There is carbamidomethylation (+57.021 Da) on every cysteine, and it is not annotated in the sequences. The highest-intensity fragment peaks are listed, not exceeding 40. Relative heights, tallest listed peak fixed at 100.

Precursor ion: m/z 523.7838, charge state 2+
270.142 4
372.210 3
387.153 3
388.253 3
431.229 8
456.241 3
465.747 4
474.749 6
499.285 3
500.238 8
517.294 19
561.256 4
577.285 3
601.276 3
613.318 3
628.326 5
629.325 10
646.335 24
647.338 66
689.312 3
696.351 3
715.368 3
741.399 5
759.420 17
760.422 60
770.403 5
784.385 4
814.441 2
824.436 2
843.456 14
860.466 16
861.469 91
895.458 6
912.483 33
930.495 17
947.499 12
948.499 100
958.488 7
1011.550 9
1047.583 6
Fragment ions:
mz,ion
388.253,y3+ +QLK
517.294,y4+ +E
646.335,y5+ +E
759.420,y6+ +L
860.466,y7+ +T
947.499,y8+ +S
499.285,y4-H2O+
628.326,y5-H2O+
270.142,b3-H2O+
ID: VSTLEEQLK
Reliability: confident, 99%
Next best: none
Mods: none | Molecular formula: C45H79N11O17 | Theoretical neutral mass: 1045.5655 Da | Precursor mass error: -11.9 ppm | Backbone bonds with an ion: 6 of 8 | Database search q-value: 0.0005 | From protein: Uncharacterized protein (PDIGIT_LOCUS7175, A0A9W4UFV2) | Position in protein: 783-791 | Organism: Periconia digitata

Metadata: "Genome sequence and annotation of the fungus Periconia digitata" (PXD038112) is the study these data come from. Sample origin: Periconia digitata. Mycelium ground in liquid nitrogen, sequential Tris/NaCl/urea/guanidine extraction, reduction, alkylation, trypsin digestion, C18 cleanup; nanoUHPLC timsTOF Pro PASEF DDA, Aurora C18 column, 57 min gradient. Recorded for this sample: strain: Y3 (CNCM I-4278); material: mycelium. Enzymatic digestion was performed using trypsin. What were the spectra measured on? timsTOF Pro.